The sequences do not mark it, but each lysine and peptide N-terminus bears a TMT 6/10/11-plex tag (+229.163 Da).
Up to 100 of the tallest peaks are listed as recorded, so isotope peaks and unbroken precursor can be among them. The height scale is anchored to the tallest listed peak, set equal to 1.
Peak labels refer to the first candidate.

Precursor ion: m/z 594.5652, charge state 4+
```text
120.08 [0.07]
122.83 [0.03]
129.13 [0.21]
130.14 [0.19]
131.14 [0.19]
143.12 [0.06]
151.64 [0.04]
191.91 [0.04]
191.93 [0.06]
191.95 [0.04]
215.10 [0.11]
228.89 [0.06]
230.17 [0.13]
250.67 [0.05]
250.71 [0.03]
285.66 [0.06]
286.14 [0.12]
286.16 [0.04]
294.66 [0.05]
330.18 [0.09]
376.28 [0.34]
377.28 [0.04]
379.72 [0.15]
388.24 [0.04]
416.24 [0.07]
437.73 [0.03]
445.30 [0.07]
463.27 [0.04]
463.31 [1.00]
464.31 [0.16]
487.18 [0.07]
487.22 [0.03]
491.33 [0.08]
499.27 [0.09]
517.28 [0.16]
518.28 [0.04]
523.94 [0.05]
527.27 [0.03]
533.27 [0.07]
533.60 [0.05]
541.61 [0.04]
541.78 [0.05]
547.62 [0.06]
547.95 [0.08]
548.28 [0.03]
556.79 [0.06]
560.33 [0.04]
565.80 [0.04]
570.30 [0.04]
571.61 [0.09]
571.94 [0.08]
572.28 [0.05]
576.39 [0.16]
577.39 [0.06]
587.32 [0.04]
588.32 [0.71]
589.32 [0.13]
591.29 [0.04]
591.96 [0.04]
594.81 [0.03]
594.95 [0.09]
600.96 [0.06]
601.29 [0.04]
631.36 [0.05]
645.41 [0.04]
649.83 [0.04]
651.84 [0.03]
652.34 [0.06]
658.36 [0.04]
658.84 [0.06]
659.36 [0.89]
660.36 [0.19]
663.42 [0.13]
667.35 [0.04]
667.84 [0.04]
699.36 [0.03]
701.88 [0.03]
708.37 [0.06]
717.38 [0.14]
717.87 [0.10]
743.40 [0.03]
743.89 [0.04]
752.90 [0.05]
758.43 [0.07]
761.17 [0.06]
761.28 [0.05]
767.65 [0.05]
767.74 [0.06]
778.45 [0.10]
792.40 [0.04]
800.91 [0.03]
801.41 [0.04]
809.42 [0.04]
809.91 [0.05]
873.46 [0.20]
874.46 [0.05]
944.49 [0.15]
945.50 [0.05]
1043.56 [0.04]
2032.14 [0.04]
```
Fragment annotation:
  376.28 y1 +K
  463.31 y2 +S
  576.39 y3 +L
  663.42 y4 +S
  809.42 y13 2+
  416.24 b2 +DA
  517.28 b3 +T
  588.32 b4 +A
  659.36 b5 +A
  758.43 b6 +V
  873.46 b7 +D
  944.49 b8 +A
  1043.56 b9 +V
  445.30 y2-H2O
  645.41 y4-H2O
  743.40 y12-NH3 2+
  800.91 y13-NH3 2+
  499.27 b3-H2O
  570.30 b4-H2O
  388.24 a2
  560.33 a4
  631.36 a5
  215.10 int(VD)
  286.14 int(AVD)
  120.08 imm. F
  230.17 whole tag
  129.13 reporter ion
  130.14 reporter ion
  131.14 reporter ion
  377.28 y1 13C
  464.31 y2 13C
  518.28 b3 13C
  577.39 y3 13C
  589.32 b4 13C
  660.36 b5 13C
  743.89 y12-NH3 2+ 13C
  801.41 y13-NH3 2+ 13C
  809.91 y13 2+ 13C
  874.46 b7 13C
  945.50 b8 13C
Rank 1: DATAAVDAVFGSIQDSLSK + a sodium ion in place of a proton (+21.982 Da) (site open) [probable]
From protein: DNA-binding protein HU (BWR10_06645, A0A2A5L9L1); Residues: 21-39; Species: Lacticaseibacillus rhamnosus

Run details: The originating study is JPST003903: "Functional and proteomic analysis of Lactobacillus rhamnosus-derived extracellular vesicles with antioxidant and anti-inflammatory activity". The biological material was derived from Lacticaseibacillus rhamnosus. The sample: strain: BS-Pro-8 (KCTC 15876BP); material: bacterial vesicles (extracellular vesicles and cell-derived vesicles, pooled); method: TMT 6-plex, nano-LC C18, Orbitrap Exploris 480; tmt channels: extracellular vesicles and cell-derived vesicles. Digestion was done with trypsin. Fragmentation: HCD.